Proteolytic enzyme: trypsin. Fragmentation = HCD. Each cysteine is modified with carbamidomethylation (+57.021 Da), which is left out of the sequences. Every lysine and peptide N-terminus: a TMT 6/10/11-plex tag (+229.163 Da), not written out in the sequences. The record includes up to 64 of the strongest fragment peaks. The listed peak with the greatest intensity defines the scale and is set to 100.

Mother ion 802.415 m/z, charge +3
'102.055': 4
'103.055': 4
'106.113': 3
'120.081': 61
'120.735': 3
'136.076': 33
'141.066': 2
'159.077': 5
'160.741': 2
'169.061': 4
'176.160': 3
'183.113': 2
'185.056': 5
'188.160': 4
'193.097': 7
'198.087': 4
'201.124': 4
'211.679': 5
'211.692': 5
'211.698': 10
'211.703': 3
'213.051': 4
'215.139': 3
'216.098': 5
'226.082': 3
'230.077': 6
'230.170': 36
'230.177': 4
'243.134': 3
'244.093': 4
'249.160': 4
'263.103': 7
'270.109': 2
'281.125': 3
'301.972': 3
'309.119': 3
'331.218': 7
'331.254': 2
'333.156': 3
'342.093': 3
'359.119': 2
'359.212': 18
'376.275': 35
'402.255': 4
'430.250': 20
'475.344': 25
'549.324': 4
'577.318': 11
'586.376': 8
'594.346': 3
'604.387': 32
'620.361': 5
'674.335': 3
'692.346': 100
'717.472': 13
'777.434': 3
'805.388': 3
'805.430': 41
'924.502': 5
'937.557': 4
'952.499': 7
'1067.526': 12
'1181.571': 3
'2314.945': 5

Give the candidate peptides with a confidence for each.
EAFDLFDNEGTGYIEVK
Estimated confidence: very high, 99%
Other candidates: none found

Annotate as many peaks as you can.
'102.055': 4 Imm-E
'103.055': 4 ?
'106.113': 3 ?
'120.081': 61 Imm-F
'120.735': 3 ?
'136.076': 33 Imm-Y
'141.066': 2 internal-GT-H2O
'159.077': 5 internal-GT
'160.741': 2 ?
'169.061': 4 ?
'176.160': 3 ?
'183.113': 2 ?
'185.056': 5 ?
'188.160': 4 ?
'193.097': 7 ?
'198.087': 4 internal-GTG-H2O
'201.124': 4 ?
'211.679': 5 ?
'211.692': 5 ?
'211.698': 10 ?
'211.703': 3 ?
'213.051': 4 ?
'215.139': 3 internal-IE-CO
'216.098': 5 internal-GTG
'226.082': 3 internal-NE-H2O
'230.077': 6 internal-DN
'230.170': 36 intact tag
'230.177': 4 ?
'243.134': 3 internal-IE
'244.093': 4 internal-NE
'249.160': 4 ?
'263.103': 7 internal-FD
'270.109': 2 ?
'281.125': 3 ?
'301.972': 3 ?
'309.119': 3 ?
'331.218': 7 a1
'331.254': 2 ?
'333.156': 3 ?
'342.093': 3 ?
'359.119': 2 internal-DNE
'359.212': 18 b1
'376.275': 35 y1
'402.255': 4 a2
'430.250': 20 b2
'475.344': 25 y2
'549.324': 4 a3
'577.318': 11 b3
'586.376': 8 y3-H2O
'594.346': 3 ?
'604.387': 32 y3
'620.361': 5 ?
'674.335': 3 b4-H2O
'692.346': 100 b4
'717.472': 13 y4
'777.434': 3 a5
'805.388': 3 ?
'805.430': 41 b5
'924.502': 5 a6
'937.557': 4 y6
'952.499': 7 b6
'1067.526': 12 b7
'1181.571': 3 b8
'2314.945': 5 ?